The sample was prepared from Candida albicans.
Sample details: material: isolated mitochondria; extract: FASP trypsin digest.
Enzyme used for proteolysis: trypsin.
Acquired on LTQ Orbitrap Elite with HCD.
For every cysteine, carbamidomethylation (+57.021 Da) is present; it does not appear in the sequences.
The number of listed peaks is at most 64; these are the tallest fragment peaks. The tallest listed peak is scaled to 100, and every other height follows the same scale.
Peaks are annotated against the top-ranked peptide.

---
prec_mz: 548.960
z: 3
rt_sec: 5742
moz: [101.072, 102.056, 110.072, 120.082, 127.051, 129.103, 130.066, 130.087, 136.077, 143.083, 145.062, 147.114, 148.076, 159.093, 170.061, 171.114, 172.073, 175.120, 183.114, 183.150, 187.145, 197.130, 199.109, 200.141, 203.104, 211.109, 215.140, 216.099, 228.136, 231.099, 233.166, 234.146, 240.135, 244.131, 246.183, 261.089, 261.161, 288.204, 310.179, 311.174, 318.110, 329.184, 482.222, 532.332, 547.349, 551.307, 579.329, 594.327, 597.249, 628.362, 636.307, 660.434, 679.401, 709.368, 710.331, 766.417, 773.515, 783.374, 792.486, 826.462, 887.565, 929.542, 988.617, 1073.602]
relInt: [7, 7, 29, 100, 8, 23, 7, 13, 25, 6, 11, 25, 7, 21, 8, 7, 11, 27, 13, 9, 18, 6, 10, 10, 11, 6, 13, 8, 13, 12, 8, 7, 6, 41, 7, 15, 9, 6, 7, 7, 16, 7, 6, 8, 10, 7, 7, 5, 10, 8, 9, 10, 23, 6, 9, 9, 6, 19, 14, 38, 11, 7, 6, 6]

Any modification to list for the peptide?
No modification to report.

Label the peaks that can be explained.
ion	m/z
immonium E	102.056
immonium H	110.072
immonium F	120.082
y1	175.120
a2	200.141
b2-17	211.109
b2	228.136
y2	288.204
b3-18	311.174
b3	329.184
y4	532.332
y10(2+)	594.327
y5	679.401
y12(2+)	709.368
y6	792.486
y7	929.542
y9	1073.602

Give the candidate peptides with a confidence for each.
INTENGSHIFMILR
Posterior probability: 0.99

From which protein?
Hsp90 cochaperone (SBA1, A0A1D8PQ94), residues 81 to 94.